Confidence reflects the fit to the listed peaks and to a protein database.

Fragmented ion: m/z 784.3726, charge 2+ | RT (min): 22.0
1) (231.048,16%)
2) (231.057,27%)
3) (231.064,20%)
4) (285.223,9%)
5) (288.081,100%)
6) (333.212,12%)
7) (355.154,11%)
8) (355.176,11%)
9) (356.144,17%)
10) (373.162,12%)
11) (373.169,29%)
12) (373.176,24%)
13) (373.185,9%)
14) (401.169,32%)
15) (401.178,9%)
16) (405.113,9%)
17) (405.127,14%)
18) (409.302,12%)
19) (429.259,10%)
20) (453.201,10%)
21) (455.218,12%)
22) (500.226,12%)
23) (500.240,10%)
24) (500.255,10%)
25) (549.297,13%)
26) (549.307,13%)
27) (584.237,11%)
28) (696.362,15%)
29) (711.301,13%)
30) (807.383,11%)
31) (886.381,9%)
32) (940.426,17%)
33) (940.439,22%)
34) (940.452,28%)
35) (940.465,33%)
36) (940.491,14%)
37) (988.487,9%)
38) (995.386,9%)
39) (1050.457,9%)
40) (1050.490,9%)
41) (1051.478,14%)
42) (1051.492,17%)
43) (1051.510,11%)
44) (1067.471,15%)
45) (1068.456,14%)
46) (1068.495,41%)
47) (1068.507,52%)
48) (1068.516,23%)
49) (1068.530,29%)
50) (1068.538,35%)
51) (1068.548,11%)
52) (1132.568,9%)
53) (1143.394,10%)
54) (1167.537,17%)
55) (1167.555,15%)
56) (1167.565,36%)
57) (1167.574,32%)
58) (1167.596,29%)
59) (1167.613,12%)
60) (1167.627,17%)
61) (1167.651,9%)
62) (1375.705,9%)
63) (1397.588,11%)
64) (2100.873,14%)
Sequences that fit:
* DDGLVQDEFSESVK: 0.99
Theoretical neutral mass: 1566.7049 Da
Error: +16.4 ppm
Share of listed intensity explained: 30%
Bonds covered: 8 of 13
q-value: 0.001
Neutral mass: 1566.731 Da
Fragment matches: y3+ = 333.212 | y5+ = 549.297 | y6+ = 696.362 | y8+ = 940.426 | y9+ = 1068.495 | y10+ = 1167.555 | b2+ = 231.064 | b3+ = 288.081 | b4+ = 401.169 | b5+ = 500.240 | y7-H2O+ = 807.383 | y9-H2O+ = 1050.490 | y9-NH3+ = 1051.478 | a4+ = 373.176 | y9-H2O+ iso1 = 1051.510

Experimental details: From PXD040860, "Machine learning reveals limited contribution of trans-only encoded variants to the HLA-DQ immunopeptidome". Sample from Homo sapiens. The sample: run type: fraction series; strain: IHW09075; material: HLA-homozygous B lymphoblastoid cells; medium: RPMI with 15% fetal bovine serum and sodium pyruvate; extract: HLA-DQ-bound peptides (SPVL3 antibody affinity eluate); fraction: RP-HPLC fraction 20. Peptides analyzed as is, no protease digest. Spectrometer: TripleTOF 5600.